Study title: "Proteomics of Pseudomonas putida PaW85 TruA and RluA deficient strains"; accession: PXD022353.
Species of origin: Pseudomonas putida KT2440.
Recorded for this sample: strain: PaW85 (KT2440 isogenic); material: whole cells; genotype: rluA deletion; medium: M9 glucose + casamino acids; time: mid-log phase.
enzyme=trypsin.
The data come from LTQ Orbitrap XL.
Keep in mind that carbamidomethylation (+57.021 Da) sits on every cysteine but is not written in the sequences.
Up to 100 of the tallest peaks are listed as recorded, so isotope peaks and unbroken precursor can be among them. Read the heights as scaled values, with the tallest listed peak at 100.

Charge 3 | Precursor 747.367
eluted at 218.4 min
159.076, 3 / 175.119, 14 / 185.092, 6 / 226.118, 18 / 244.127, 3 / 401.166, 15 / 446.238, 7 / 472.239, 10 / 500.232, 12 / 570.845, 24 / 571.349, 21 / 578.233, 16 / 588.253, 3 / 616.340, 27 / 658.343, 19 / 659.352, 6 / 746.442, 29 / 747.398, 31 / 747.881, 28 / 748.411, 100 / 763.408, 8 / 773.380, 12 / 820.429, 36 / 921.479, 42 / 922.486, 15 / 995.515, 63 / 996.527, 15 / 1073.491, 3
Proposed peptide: ATALGQWCQGFVTGFGLNAGGK 90%
PTMs: only the fixed ones
Formula: C100H150N28O29S
Theoretical neutral mass: 2239.0844 Da
Matched intensity: 28%
Backbone bonds with an ion: 7 of 21
From protein: UPF0149 protein PP_5201 (PP_5201, Q88CI0)
Protein's organism: Pseudomonas putida
Measured neutral mass: 2239.079 Da
Order not fixed by the main ion series: A1-A3, L4-G10, F11-V12, G16-L17, N18-K22
Marked peaks: 159.08 is internal TG | 226.12 is b3-H2O+ | 244.13 is b3+ | 446.24 is y5+ | 616.34 is y7+ | 763.41 is y8+ | 820.43 is y9+ | 921.48 is y10+ | 922.49 is y10+ isotope | 1073.49 is b10+